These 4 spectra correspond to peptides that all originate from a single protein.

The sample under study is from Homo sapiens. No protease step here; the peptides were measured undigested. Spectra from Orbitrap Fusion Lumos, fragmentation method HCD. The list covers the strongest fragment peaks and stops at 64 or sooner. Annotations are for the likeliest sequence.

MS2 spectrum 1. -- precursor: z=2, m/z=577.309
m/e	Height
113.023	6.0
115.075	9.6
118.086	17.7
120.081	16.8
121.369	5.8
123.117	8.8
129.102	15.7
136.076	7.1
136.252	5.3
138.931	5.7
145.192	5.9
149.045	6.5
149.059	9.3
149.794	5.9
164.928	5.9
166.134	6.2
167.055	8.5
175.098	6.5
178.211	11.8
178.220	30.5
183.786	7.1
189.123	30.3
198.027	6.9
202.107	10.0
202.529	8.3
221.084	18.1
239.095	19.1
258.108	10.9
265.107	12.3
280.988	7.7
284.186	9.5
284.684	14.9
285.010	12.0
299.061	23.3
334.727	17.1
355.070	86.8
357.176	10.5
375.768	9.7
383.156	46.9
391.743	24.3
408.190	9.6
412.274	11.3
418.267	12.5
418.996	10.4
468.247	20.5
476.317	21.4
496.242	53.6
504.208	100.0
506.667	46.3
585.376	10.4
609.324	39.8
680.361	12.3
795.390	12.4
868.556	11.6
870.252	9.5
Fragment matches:
- 118.09: y1
- 189.12: y2
- 383.16: b4
- 496.24: b5
- 609.32: b6
- 680.36: b7
- 795.39: b8
- 468.25: a5
- 258.11: internal ADA
- 357.18: internal ADAV
Peptide call: [-17.0265]-QGVDLLADAVAV
Confidence in the match: confident

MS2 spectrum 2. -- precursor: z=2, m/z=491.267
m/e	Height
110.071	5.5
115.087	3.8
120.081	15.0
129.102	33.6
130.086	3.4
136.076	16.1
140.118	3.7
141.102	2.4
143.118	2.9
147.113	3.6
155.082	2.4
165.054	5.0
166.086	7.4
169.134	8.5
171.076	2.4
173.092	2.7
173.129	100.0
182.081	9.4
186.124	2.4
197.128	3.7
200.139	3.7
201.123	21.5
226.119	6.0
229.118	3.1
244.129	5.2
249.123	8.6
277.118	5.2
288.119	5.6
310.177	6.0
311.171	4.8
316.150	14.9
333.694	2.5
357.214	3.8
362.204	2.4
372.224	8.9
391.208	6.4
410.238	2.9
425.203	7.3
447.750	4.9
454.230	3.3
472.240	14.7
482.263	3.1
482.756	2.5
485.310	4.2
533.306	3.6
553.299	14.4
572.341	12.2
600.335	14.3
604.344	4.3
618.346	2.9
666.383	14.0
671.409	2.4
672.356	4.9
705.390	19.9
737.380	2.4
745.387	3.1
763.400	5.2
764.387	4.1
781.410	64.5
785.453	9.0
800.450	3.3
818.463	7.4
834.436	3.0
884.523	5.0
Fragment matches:
- 182.08: y1
- 310.18: y2
- 425.20: y3
- 553.30: y4
- 666.38: y5
- 333.69: y5++
- 781.41: y6
- 391.21: y6++
- 447.75: y7++
- 201.12: b2
- 316.15: b3
- 672.36: b6
- 800.45: b7
- 763.40: y6-H2O
- 764.39: y6-NH3
- 173.13: a2
- 482.26: prec-H2O++
- 482.76: prec-NH3++
- 229.12: internal ID
- 244.13: internal KD
- 357.21: internal DLK
- 372.22: internal KDK
- 472.24: internal DLKD
- 485.31: internal LKDK
- 136.08: Y immonium
Peptide call: SIDLKDKY
Confidence in the match: confident

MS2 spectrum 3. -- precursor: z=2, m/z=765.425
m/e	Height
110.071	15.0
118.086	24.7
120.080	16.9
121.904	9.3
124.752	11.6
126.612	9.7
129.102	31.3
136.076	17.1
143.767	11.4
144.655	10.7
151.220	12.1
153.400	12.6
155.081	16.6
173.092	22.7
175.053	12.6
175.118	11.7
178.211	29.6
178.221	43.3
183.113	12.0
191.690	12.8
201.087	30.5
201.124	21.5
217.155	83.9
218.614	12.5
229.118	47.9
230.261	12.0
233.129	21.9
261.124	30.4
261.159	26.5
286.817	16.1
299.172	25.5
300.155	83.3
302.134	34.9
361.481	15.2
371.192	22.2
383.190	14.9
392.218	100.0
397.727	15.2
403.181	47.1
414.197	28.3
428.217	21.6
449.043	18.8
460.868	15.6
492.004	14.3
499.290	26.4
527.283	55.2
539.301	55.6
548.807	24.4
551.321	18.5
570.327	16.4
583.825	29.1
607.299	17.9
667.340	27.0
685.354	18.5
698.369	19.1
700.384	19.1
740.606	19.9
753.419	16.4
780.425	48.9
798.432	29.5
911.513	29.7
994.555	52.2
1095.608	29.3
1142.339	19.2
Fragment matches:
- 118.09: y1
- 217.16: y2
- 229.12: b2
- 300.16: b3
- 371.19: b4
- 428.22: b5
- 527.28: b6
- 685.35: b8
- 798.43: b9
- 911.51: b10
- 667.34: b8-H2O
- 780.43: b9-H2O
- 994.56: b11-H2O
- 1095.61: b12-H2O
- 201.12: a2
- 499.29: a6
- 299.17: internal AAGV
- 302.13: internal TAE
- 403.18: internal TTAE
Peptide call: LDAAGVASLLTTAEVV
Confidence in the match: confident

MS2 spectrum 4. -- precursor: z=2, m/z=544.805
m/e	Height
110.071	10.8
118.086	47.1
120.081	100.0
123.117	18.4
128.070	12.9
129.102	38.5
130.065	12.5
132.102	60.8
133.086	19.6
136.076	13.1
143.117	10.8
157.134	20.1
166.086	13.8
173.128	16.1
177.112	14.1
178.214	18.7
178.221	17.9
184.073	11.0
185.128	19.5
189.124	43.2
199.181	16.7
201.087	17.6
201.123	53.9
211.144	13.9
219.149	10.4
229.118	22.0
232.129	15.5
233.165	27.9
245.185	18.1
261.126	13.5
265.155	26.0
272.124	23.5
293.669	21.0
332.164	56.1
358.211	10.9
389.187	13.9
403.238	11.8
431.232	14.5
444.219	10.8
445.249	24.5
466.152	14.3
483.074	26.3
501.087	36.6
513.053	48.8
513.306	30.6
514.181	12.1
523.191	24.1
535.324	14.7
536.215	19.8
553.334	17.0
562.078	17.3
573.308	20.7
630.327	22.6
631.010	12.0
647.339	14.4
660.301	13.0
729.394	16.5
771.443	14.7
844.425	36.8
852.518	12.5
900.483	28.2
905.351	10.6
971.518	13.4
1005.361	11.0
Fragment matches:
- 132.10: y1
- 245.19: y2
- 185.13: b2
- 332.16: b3
- 445.25: b4
- 573.31: b5
- 630.33: b6
- 729.39: b7
- 844.43: b8
- 157.13: a2
- 272.12: internal GVD
- 389.19: internal M[+15.9949]LQ
Peptide call: ALM[+15.9949]LQGVDLL
Confidence in the match: confident

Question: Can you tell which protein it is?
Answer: 60 kDa heat shock protein, mitochondrial (HSPD1, P10809).

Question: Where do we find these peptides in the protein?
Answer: ALMLQGVDLL (38-47), QGVDLLADAVAV (42-53), SIDLKDKY (83-90), LDAAGVASLLTTAEVV (530-545).

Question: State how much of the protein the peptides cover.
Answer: Of 573 residues, they cover 40 (7%).